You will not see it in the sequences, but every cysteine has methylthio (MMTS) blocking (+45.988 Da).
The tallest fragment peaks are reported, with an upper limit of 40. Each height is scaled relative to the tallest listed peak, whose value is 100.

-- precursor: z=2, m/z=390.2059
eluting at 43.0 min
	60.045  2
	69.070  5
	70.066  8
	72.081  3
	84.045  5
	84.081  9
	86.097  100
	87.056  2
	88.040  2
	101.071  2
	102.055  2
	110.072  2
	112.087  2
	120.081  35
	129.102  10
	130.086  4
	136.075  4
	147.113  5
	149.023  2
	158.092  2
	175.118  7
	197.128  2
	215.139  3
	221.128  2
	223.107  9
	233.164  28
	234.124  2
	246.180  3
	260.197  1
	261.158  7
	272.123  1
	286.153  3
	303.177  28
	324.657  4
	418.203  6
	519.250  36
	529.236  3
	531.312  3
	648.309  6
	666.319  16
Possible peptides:
#1 IFTDAGR | 99%
PTMs: none; Mass error: -0.1 ppm; Share of listed intensity explained: 75%; Bond coverage: 5 of 6; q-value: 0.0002; Protein: DNA-directed RNA polymerase II subunit RPB2 (RPB2, P08518); Protein's organism: Saccharomyces cerevisiae
Labelled peaks:
86.097,imm. L/I
88.040,imm. D
112.087,imm. R-NH3
120.081,imm. F
158.092,y1-NH3
175.118,y1
233.164,a2
261.158,b2
286.153,y3-NH3
303.177,y3
324.657,y6-H2O 2+
418.203,y4
519.250,y5
648.309,y6-H2O
666.319,y6

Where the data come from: The sample was taken from Saccharomyces cerevisiae. Sample conditions: material: whole cell lysate, affinity pulldown eluate; medium: YPD; time: mid-exponential phase. The digest was prepared with trypsin. Mass spectrometer: Q Exactive.